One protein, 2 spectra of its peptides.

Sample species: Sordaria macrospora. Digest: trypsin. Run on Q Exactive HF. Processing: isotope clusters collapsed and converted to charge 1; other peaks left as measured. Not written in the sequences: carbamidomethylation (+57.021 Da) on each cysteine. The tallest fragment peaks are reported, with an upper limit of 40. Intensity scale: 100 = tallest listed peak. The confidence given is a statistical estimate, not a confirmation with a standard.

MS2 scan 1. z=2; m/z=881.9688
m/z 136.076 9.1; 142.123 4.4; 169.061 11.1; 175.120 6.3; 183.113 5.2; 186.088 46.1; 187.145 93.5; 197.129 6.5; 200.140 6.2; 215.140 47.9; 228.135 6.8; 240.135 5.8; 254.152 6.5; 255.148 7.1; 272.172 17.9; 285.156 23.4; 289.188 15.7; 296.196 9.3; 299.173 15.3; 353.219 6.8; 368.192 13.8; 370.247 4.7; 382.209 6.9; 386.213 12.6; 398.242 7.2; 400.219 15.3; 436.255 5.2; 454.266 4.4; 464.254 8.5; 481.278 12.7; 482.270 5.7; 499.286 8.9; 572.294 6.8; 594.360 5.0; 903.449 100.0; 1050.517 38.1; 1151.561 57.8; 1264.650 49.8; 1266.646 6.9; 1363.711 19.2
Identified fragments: [(175.120, "y1 +R"), (272.172, "y2 +P"), (386.213, "y3 +N"), (572.294, "y4 +W"), (903.449, "y7 +PAY"), (1050.517, "y8 +F"), (1151.561, "y9 +T"), (1264.650, "y10 +L"), (1363.711, "y11 +V"), (215.140, "b2 +TI"), (400.219, "b4 +GQ"), (499.286, "b5 +V"), (255.148, "y2-NH3"), (197.129, "b2-H2O"), (254.152, "b3-H2O"), (382.209, "b4-H2O"), (481.278, "b5-H2O"), (594.360, "b6-H2O"), (187.145, "a2"), (186.088, "internal GQ"), (200.140, "internal QV-CO"), (228.135, "internal QV"), (285.156, "internal GQV"), (299.173, "internal IGQ"), (398.242, "internal IGQV"), (136.076, "Y immonium")]
Putative IDs:
  TIGQVLTFPAYWNPR: 99%

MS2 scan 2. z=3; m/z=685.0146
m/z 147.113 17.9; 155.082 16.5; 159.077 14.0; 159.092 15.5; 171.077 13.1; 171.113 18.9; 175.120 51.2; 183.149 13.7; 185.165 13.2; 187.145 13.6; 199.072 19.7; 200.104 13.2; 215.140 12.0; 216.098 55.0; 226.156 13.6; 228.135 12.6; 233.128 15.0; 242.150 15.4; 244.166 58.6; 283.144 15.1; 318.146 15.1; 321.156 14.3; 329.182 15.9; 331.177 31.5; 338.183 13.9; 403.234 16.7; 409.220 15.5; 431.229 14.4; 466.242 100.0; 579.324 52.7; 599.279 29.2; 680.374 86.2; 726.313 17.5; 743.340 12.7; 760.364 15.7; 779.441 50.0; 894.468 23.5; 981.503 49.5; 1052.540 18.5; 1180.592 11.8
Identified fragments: [(175.120, "y1 +R"), (338.183, "y2 +Y"), (409.220, "y3 +A"), (466.242, "y4 +G"), (579.324, "y5 +L"), (680.374, "y6 +T"), (779.441, "y7 +V"), (894.468, "y8 +D"), (981.503, "y9 +S"), (1052.540, "y10 +A"), (1180.592, "y12 +GA"), (216.098, "b2 +TN"), (760.364, "b7"), (321.156, "y2-NH3"), (199.072, "b2-NH3"), (743.340, "b7-NH3"), (159.077, "internal AS"), (171.113, "internal GI"), (187.145, "internal TL-CO"), (200.104, "internal GAA"), (215.140, "internal TL"), (242.150, "internal IGA"), (318.146, "internal PYG"), (431.229, "internal PYGI")]
Putative IDs:
  TNNPYGIIGAASDVTLGAYR: 99%

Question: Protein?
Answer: Minor extracellular protease vpr (SMACR_06677, A0A8S8ZWB8).

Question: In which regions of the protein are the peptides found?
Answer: TNNPYGIIGAASDVTLGAYR (214-233), TIGQVLTFPAYWNPR (797-811).

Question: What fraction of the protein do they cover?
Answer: 4% of the sequence (35 out of 874 residues).